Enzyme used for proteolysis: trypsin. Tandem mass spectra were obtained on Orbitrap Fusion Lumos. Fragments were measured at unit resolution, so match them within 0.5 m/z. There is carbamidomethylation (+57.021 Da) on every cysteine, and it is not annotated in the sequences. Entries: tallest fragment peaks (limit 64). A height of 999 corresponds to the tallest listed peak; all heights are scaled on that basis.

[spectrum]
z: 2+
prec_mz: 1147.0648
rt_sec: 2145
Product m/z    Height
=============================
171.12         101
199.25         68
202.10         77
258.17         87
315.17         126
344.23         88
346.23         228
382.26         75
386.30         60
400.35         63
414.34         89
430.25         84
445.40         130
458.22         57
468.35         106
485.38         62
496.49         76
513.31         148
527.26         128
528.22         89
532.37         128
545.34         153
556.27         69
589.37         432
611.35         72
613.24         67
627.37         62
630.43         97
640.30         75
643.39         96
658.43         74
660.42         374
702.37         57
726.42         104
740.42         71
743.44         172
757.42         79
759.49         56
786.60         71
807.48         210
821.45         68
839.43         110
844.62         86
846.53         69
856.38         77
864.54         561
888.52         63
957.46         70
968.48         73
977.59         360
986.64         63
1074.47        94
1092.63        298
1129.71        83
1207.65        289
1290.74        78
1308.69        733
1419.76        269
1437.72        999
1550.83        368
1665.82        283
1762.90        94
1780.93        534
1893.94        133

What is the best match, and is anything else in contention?
VVSNLDDIETDDLGFAGSVAQK, probability 99%

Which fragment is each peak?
[(171.12, "a2"), (199.25, "b2"), (258.17, "a3 or y2-NH3"), (346.23, "y3"), (382.26, "b4-H2O"), (400.35, "b4"), (445.40, "y4"), (485.38, "a5"), (496.49, "b5-NH3"), (513.31, "b5"), (532.37, "y5"), (589.37, "y6"), (611.35, "b6-NH3"), (643.39, "y7-NH3"), (660.42, "y7"), (726.42, "b7-NH3"), (743.44, "b7"), (807.48, "y8"), (839.43, "b8-NH3"), (846.53, "y9-H2O"), (856.38, "b8"), (864.54, "y9"), (957.46, "a9"), (968.48, "b9-NH3"), (977.59, "y10"), (1092.63, "y11"), (1207.65, "y12"), (1290.74, "y13-H2O"), (1308.69, "y13"), (1419.76, "y14-H2O"), (1437.72, "y14"), (1550.83, "y15"), (1665.82, "y16"), (1762.90, "y17-H2O"), (1780.93, "y17"), (1893.94, "y18")]